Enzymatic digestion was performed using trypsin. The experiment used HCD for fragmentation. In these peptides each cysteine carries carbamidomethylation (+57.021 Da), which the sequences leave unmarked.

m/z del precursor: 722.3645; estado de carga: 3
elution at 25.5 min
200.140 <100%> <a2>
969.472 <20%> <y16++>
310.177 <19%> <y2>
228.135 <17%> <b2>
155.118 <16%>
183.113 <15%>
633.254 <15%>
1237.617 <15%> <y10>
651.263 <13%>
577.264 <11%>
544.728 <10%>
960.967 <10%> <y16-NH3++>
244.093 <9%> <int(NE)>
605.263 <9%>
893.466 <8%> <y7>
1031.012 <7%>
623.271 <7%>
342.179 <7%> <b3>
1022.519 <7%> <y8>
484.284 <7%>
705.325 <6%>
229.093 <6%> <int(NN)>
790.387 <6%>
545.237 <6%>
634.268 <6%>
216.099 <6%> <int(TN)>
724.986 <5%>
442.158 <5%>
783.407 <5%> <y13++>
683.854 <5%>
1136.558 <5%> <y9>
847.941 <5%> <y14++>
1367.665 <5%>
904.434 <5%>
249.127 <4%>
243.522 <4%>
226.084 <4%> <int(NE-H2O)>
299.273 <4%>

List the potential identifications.
NINEESLKTNEEINNIYK 99%